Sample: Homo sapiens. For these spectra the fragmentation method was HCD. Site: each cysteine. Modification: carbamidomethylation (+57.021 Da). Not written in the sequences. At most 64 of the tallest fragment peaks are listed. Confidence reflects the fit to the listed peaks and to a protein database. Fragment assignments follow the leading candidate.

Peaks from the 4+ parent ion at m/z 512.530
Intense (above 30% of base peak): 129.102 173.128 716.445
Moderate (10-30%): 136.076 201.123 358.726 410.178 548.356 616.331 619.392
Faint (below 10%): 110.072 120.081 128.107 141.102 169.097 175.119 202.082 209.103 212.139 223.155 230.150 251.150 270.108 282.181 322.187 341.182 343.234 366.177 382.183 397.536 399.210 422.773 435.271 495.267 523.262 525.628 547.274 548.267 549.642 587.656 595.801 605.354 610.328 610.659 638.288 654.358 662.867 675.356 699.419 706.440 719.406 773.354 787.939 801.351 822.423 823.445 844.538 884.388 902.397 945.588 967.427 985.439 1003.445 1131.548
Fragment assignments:
y1 +R 175.12
y2 +F 322.19
y3 +I 435.27
y4 +I 548.36
y5 +A 619.39
y6 +P 716.45
y6^2+ 358.73
y7 +K 844.54
y7^2+ 422.77
y8 +T 945.59
y10^2+ +YT 605.35
y11^2+ +D 662.87
y12^2+ +I 719.41
y13^2+ +H 787.94
y13^3+ 525.63
y16^3+ +SNA 616.33
b2 +SL 201.12
y6-17 699.42
y11-17^2+ 654.36
a2 173.13
int. PA-28 141.10
int. PA 169.10
int. SN 202.08
int. AH 209.10
int. TK-18 212.14
int. HI-28 223.16
int. TK 230.15
int. HI 251.15
int. PAI 282.18
int. HID 366.18
int. SNAH 410.18
H immonium 110.07
F immonium 120.08
Y immonium 136.08
Ranked matches:
1. SLSNAHIDYTTKPAIIFR (confidence 99%)
Modifications: none | Calculated monoisotopic mass: 2046.0898 Da | Backbone bonds with an ion: 13 of 17 | Source protein: Host cell factor 1 (HCFC1, P51610) | Order not fixed by the main ion series: S1-L2, S3-A5, Y9-T10